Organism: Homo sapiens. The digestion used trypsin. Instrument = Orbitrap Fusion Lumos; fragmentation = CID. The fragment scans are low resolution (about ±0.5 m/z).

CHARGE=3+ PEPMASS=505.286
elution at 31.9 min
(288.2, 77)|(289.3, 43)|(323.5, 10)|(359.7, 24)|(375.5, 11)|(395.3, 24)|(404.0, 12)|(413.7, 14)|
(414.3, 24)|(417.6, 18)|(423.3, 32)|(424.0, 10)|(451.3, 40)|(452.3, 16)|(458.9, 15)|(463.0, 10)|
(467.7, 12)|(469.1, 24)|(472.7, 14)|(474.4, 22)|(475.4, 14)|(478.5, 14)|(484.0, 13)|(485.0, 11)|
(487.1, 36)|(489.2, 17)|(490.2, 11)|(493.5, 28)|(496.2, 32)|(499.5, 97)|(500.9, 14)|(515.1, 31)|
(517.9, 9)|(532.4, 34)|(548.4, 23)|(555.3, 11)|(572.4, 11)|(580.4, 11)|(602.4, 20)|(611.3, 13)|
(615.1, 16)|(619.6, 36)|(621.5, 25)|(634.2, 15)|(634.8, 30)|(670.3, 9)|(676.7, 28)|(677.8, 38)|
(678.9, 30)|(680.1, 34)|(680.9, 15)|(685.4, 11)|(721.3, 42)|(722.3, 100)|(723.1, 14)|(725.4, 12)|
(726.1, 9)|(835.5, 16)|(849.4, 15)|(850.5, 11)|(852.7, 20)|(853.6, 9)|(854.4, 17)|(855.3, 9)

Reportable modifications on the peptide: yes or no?
Yes. What should be reported: a TMTpro tag on the N-terminus, carbamidomethylation on C6 and a TMTpro tag on K7.

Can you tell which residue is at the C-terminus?
The residue is lysine (K).

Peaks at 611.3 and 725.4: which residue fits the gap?
Spacing 114.1 -> asparagine (N), residue mass 114.0.

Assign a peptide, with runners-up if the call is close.
1. [+304.2071]-LHYANC[+57.0215]K[+304.2071], 98%

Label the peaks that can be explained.
395.3  b4^2
451.3  y1
499.5  precursor-H2O^3
532.4  b6^2
555.3  b2
611.3  y2
725.4  y3

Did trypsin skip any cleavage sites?
No.